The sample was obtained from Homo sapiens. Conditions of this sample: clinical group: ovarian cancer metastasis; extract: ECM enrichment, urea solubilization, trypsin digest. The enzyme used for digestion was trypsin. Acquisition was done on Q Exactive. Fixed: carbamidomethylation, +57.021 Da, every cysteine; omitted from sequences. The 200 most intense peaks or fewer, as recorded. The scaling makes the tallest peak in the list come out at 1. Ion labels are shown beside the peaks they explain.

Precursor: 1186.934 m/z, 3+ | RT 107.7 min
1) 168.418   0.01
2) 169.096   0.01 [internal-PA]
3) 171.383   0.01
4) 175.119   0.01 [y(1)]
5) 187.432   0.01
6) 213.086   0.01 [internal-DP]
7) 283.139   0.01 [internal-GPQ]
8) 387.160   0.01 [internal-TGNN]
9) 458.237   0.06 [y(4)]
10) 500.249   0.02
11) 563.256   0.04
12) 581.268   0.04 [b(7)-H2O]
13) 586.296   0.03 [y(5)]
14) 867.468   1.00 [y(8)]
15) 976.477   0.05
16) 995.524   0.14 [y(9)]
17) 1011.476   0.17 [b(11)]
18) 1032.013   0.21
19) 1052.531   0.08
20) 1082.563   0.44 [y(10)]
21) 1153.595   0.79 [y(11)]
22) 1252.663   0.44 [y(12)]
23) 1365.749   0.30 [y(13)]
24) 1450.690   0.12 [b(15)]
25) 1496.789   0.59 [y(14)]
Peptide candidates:
1. TAGPQGSPLSDPDVQITGNNIMLVASQPALQGPER (probable)
Modifications: none
Elemental formula: C151H248N44O53S
Calculated monoisotopic mass: 3557.7784 Da
Explained intensity: 91%
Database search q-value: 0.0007
Protein: Basement membrane-specific heparan sulfate proteoglycan core protein (HSPG2, P98160)
Taxon: Homo sapiens
Termini: one end was not made by the enzyme
Order taken from the database: T1-D11, P12-Q15, I16-I21, P28-L30, G32-E34